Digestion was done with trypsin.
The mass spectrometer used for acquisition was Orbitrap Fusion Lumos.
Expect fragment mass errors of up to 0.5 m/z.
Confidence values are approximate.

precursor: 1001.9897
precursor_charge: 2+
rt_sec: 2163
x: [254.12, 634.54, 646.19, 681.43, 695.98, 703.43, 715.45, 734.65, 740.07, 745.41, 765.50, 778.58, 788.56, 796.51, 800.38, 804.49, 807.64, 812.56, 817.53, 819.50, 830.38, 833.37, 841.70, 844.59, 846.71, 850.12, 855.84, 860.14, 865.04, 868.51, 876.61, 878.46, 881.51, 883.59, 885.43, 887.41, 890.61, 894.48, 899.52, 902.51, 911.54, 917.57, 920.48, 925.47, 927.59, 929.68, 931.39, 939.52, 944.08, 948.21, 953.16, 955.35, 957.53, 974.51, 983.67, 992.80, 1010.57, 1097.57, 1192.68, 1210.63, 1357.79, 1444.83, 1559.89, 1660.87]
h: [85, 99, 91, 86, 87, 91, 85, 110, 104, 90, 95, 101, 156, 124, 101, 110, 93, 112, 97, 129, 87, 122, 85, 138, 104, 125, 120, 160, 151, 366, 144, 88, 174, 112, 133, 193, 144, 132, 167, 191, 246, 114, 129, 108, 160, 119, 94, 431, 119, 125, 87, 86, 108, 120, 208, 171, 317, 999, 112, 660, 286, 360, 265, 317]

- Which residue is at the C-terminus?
  Residue: arginine (R).

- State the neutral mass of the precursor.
  In daltons, 2001.965, from (m/z − 1.00728) × 2.

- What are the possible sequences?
  ASLATDSFISAASFQETTR (prob. 0.99)

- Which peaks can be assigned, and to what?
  [(634.54, "y5"), (868.51, "y7"), (939.52, "y8"), (1010.57, "y9"), (1097.57, "y10"), (1210.63, "y11"), (1357.79, "y12"), (1444.83, "y13"), (1559.89, "y14"), (1660.87, "y15"), (1192.68, "y11-H2O"), (765.50, "a8")]

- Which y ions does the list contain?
  y5, y7, y8, y9, y10, y11, y12, y13, y14 and y15.